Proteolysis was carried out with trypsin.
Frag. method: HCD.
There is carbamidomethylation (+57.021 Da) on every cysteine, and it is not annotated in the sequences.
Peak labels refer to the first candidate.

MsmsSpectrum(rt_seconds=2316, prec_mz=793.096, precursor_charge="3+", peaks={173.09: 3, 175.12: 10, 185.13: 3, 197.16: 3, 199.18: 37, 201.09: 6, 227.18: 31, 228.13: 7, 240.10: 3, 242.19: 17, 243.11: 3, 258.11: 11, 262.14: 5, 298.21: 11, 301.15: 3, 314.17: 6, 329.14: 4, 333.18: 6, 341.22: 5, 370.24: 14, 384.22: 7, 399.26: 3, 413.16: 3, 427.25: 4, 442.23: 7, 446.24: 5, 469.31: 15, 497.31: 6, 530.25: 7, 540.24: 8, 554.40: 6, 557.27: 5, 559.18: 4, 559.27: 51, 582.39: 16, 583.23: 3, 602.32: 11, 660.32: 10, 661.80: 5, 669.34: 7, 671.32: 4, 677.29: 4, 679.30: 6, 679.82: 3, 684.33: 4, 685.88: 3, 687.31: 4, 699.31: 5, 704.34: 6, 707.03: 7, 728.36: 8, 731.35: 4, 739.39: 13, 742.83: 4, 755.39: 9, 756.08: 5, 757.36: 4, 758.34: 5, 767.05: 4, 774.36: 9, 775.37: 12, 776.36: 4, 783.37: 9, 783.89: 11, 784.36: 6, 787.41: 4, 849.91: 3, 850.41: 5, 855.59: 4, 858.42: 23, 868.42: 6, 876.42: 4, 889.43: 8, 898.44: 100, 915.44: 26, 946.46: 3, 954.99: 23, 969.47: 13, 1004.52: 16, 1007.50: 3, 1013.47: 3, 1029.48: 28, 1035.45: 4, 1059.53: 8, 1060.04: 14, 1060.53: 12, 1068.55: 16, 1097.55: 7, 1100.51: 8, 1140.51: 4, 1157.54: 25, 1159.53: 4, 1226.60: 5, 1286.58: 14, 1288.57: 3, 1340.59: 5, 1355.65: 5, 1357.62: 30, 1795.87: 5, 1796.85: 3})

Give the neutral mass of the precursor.
(m/z − 1.00728) × 3 = 2376.266 Da.

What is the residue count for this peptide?
21 amino acid residues.

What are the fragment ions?
175.12 = y1 +R; 446.24 = y4 +AAE; 602.32 = y6 +GV; 739.39 = y7 +H; 868.42 = y8 +E; 969.47 = y9 +T; 1097.55 = y10 +K; 1226.60 = y11 +E; 1355.65 = y12 +E; 849.91 = y15^2 +LTE; 1795.87 = y16 +P; 898.44 = y16^2; 954.99 = y17^2 +I; 1004.52 = y18^2 +V; 1068.55 = y19^2 +Q; 242.19 = b2 +LK; 370.24 = b3 +Q; 469.31 = b4 +V; 582.39 = b5 +I; 850.41 = y8-18; 669.34 = y12-18^2; 784.36 = y14-18^2; 889.43 = y16-18^2; 946.46 = y17-17^2; 1059.53 = y19-18^2; 1060.04 = y19-17^2; 554.40 = a5; 787.41 = precursor-17^3; 228.13 = int GVA; 341.22 = int QVI; 699.31 = int PLTEEE

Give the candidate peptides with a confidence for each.
LKQVIPLTEEEKTEHGVAAER
P(correct): 0.99
Alternatives: none
Probably co-isolated: IIAEGANGPTTPEADK, 2+, precursor 792.40. Ions: 227.18 = b2; 262.14 = y2; 298.21 = b3; 333.18 = y3; 427.25 = b4; 559.27 = y5; 660.32 = y6; 858.42 = y8; 915.44 = y9; 1029.48 = y10; 1100.51 = y11; 1157.54 = y12; 1286.58 = y13; 1357.62 = y14